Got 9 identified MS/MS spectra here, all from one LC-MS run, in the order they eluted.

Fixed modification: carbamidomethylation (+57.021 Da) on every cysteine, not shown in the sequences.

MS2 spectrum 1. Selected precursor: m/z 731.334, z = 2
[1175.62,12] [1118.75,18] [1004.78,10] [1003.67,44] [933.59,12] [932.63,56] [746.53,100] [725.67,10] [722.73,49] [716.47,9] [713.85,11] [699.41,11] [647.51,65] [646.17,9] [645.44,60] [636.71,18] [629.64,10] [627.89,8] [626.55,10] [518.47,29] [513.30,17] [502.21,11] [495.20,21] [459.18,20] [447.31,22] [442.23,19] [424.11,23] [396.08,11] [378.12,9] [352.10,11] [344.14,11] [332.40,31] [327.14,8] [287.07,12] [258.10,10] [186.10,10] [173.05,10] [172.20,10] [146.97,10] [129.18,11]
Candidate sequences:
1) GDNGDAWVEADGKK [99%]
Peak assignments: 746.53 = y7, 647.51 = y6, 645.44 = y12^2, 932.63 = y8, 722.73 = prec-H2O^2, 1003.67 = y9, 332.40 = y3, 518.47 = y5, 447.31 = y4, 459.18 = b5, 442.23 = b5-NH3, 1118.75 = y10, 513.30 = b6-NH3, 1175.62 = y11, 933.59 = y8 isotope, 287.07 = b3, 502.21 = a6 or y9^2, 699.41 = b7-NH3, 344.14 = b4, 129.18 = y1-H2O, 1004.78 = y9 isotope, 716.47 = b7, 327.14 = b4-NH3

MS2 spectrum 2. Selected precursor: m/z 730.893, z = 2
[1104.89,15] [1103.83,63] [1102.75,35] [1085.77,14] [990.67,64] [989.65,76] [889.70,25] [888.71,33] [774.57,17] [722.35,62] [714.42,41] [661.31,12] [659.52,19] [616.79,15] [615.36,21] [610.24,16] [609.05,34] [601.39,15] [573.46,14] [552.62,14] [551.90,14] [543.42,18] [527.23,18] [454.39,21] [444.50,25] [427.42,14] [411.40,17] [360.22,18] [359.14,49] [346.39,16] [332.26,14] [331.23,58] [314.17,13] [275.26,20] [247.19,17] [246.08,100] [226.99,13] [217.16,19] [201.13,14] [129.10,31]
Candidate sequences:
1) GGMILTNDEALAKK [99%]
Peak assignments: 246.08 = b3, 989.65 = y9, 722.35 = prec-H2O^2, 359.14 = b4, 1102.75 = y10, 888.71 = y8, 889.70 = y8 isotope, 454.39 = b5-H2O, 275.26 = y2, 659.52 = y6, 774.57 = y7, 346.39 = y3, 551.90 = y10^2, 573.46 = b6, 1085.77 = y10-NH3

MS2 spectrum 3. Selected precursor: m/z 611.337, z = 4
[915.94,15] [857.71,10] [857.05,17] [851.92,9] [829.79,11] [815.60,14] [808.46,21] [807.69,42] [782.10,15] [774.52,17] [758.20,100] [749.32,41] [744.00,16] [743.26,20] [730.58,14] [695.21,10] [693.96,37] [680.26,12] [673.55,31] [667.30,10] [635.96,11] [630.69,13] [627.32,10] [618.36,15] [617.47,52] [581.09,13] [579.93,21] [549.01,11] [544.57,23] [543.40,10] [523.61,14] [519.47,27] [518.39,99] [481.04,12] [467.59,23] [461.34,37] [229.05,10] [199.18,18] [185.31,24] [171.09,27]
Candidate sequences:
1) KALKDAGVSASEIDEVVLVGGQTR [90%]
Peak assignments: 758.20 = b15^2, 518.39 = y5, 617.47 = y6, 807.69 = b16^2, 461.34 = y4, 519.47 = y5 isotope, 857.05 = b17^2, 618.36 = y6 isotope, 730.58 = y7, 635.96 = b13^2

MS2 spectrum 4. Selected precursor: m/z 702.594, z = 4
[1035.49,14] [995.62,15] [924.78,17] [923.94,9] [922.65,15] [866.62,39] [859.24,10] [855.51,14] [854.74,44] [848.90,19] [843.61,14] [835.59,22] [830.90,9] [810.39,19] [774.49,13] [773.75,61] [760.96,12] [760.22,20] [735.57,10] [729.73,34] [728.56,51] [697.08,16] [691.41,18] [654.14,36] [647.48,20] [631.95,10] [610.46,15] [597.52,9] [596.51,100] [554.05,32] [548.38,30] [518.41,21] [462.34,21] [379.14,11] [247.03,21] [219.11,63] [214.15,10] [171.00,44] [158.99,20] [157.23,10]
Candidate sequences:
1) DMGWDDEKVNVNGGAIAIGHPIGASGAR [99%]
Peak assignments: 219.11 = a2, 773.75 = y24^3, 728.56 = y8, 854.74 = y26^3, 866.62 = y19^2, 654.14 = y21^3, 554.05 = y12^2, 518.41 = y6, 760.22 = y17^2, 697.08 = y22^3, 610.46 = y13^2, 922.65 = y10, 157.23 = y1-H2O

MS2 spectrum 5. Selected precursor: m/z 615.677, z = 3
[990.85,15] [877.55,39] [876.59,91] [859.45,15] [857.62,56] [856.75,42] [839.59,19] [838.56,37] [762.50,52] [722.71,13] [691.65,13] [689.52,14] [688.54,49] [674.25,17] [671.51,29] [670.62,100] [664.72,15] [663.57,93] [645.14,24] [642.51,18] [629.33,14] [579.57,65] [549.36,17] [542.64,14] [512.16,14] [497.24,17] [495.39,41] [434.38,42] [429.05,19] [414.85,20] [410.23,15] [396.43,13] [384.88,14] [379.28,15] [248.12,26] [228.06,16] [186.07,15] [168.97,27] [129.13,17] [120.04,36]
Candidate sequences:
1) EGKLLFPAINVNDSVTK [99%]
Peak assignments: 663.57 = y6, 876.59 = y8, 579.57 = y11^2, 762.50 = y7, 688.54 = b6, 434.38 = y4, 856.75 = b8, 495.39 = y9^2, 877.55 = y8 isotope, 838.56 = b8-H2O, 120.04 = imm(F), 429.05 = b8^2, 839.59 = b8-H2O isotope, 129.13 = y1-H2O, 549.36 = y5, 664.72 = y6 isotope, 542.64 = b10^2, 689.52 = b6 isotope

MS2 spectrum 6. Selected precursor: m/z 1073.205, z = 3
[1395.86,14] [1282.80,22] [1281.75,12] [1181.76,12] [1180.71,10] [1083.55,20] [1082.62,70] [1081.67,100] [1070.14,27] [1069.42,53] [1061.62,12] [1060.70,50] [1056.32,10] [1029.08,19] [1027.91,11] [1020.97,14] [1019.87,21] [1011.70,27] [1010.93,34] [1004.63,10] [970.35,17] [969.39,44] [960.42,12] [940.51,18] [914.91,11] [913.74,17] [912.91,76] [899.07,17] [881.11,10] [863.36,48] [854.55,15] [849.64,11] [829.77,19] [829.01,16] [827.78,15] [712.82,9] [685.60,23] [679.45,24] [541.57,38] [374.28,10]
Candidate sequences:
1) M[+15.9949]KETAESHLGQPVTQAVITVPAYFNDAQR [90%]
Peak assignments: 1081.67 = y9, 912.91 = b17^2, 1082.62 = y9 isotope, 1069.42 = b20^2, 863.36 = b16^2, 969.39 = b18^2, 541.57 = y9^2, 1010.93 = b19-H2O^2 or b19-NH3^2, 1019.87 = b19^2, 827.78 = b15^2, 1281.75 = y11, 1180.71 = y10, 374.28 = y3, 712.82 = b13^2

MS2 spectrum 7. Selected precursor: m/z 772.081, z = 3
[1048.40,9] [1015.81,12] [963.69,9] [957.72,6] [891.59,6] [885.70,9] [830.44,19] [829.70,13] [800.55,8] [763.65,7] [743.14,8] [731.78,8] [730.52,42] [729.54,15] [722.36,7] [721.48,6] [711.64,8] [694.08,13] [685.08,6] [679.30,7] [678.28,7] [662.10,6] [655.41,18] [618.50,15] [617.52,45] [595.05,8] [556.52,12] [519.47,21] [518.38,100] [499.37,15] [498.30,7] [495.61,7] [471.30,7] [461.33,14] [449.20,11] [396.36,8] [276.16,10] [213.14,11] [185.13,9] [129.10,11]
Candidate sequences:
1) ALKDAGVSASEIDEVVLVGGQTR [99%]
Peak assignments: 518.38 = y5, 617.52 = y6, 730.52 = y7, 519.47 = y5 isotope, 830.44 = y16^2, 655.41 = b7, 618.50 = y6 isotope, 499.37 = b5, 461.33 = y4, 829.70 = y8, 694.08 = b14^2, 556.52 = b6, 276.16 = y2, 185.13 = b2, 471.30 = a5, 685.08 = b14-H2O^2

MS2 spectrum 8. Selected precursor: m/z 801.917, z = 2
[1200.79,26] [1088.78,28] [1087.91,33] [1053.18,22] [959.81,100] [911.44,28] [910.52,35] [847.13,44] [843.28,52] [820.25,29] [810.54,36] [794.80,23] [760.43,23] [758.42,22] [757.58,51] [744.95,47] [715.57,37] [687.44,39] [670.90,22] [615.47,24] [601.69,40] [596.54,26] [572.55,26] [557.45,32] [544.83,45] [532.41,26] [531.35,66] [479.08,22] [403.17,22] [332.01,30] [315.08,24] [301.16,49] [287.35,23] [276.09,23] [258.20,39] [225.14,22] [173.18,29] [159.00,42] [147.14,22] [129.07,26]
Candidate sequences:
1) DDTALKAEIDAALEK [99%]
Peak assignments: 959.81 = y9, 531.35 = y5, 715.57 = b7, 1087.91 = y10, 332.01 = b3, 1088.78 = y10 isotope, 532.41 = y5 isotope, 572.55 = b11^2, 1200.79 = y11, 276.09 = y2, 403.17 = b4, 147.14 = y1

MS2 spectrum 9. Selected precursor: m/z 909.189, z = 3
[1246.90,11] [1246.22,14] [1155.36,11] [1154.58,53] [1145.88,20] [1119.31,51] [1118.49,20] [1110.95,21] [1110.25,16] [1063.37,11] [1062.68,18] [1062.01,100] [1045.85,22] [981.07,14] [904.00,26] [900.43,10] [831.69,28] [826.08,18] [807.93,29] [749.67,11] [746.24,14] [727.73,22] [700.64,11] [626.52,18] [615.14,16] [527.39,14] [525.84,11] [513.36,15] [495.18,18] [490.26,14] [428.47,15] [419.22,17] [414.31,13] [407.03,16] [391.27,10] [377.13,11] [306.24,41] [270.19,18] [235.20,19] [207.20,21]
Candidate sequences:
1) AYALANPDALKSALVSATKLPEAVIAK [90%]
Peak assignments: 1062.01 = y21^2, 1154.58 = y23^2, 306.24 = b3, 807.93 = y24^3, 727.73 = y7, 207.20 = a2, 235.20 = b2, 419.22 = b4, 490.26 = b5, 746.24 = y22^3, 700.64 = b14^2, 391.27 = a4

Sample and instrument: Sample from Methylorubrum extorquens PA1. The proteins were cleaved with trypsin. Peptides were fragmented with HCD and the spectra were recorded on Orbitrap Fusion. The fragment scans are low resolution (about ±0.5 m/z).